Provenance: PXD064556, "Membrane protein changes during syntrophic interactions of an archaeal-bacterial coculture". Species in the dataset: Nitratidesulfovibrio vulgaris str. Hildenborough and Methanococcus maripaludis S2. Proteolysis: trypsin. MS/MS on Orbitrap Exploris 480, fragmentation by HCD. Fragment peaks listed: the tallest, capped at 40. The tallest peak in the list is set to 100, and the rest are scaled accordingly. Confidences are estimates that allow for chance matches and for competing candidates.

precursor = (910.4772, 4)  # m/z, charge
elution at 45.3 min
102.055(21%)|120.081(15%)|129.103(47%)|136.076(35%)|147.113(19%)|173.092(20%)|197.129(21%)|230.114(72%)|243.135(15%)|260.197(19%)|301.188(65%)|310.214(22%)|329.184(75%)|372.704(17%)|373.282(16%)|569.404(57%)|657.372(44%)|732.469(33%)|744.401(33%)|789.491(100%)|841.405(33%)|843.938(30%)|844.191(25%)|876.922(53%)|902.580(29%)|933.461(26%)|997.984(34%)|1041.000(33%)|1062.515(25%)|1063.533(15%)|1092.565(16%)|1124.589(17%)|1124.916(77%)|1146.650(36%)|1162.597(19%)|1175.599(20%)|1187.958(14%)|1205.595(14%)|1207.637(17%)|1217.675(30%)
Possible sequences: {"TAGVPVLPGREESIESEEEAIEVADEIGYPVIIK": "90%"}
Formula: C161H260N38O57 | Precursor error: +5.0 ppm | Matched intensity: 58% | Backbone bonds with an ion: 13 of 33 | Protein: Pyruvate carboxylase subunit A (pycA, Q6M0D0) | Location: 125-158 | Taxon: Methanococcus maripaludis | Precursor neutral mass: 3637.880 Da
Peak identities: [(147.113, "y1"), (260.197, "y2"), (373.282, "y3"), (569.404, "y5"), (732.469, "y6"), (789.491, "y7"), (902.580, "y8"), (1146.650, "y10"), (1217.675, "y11"), (173.092, "b2"), (230.114, "b3"), (329.184, "b4"), (1041.000, "b20 2+"), (129.103, "y1-H2O"), (301.188, "a4"), (197.129, "internal-VP"), (243.135, "internal-IE"), (310.214, "internal-PVL"), (102.055, "imm. E"), (136.076, "imm. Y")]